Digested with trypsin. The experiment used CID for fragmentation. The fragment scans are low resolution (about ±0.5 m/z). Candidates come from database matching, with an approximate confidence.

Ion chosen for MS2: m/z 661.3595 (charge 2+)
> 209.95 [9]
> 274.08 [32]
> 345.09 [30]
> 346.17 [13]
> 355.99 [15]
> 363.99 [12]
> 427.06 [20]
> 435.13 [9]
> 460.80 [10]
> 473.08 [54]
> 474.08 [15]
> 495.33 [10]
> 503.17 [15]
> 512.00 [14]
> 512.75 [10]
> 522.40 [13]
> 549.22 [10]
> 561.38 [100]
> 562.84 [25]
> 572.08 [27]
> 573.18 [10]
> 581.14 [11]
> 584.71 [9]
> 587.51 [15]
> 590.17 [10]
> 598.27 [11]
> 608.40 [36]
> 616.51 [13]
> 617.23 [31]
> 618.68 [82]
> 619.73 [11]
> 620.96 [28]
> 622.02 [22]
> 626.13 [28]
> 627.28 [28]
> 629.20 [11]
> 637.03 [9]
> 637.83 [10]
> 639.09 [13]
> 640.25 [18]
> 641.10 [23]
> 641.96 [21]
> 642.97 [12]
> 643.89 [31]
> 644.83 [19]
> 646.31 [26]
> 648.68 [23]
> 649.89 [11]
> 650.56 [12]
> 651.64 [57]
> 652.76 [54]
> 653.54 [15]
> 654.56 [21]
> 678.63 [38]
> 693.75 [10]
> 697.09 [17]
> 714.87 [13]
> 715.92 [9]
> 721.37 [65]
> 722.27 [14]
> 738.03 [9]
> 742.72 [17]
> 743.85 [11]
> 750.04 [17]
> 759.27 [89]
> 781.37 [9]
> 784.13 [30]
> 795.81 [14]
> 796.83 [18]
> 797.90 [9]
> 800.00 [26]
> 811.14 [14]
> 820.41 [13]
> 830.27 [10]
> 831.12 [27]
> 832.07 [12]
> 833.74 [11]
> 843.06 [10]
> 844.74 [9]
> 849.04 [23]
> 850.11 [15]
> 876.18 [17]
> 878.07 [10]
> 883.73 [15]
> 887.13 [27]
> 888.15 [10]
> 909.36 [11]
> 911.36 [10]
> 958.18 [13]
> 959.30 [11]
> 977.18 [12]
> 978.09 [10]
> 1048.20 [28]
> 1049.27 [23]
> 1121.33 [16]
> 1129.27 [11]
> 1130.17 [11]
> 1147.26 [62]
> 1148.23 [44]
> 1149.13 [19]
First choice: SIYASDLVQAVR, probability 99%
Molecular formula: C58H96N16O19 | Calculated mass: 1320.7038 Da | Precursor mass error: +0.5 ppm | Share of listed intensity explained: 32% | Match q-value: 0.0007 | Neutral mass: 1320.704 Da | Termini: one end was not made by the enzyme | Order not shown by the fragments: S1-I2
Assignments:
274.08: y2
345.09: y3
363.99: b3
435.13: b4 or y8-H2O 2+
473.08: y4
474.08: y4 iso1
561.38: y10 2+
572.08: y5
573.18: y5 iso1
637.03: b6
750.04: b7
800.00: y7
831.12: b8-H2O
832.07: b8-H2O iso1
849.04: b8
850.11: b8 iso1
887.13: y8
888.15: y8 iso1
958.18: y9
977.18: b9
1048.20: b10
1049.27: b10 iso1
1121.33: y10
1129.27: b11-H2O
1147.26: b11
1148.23: b11 iso1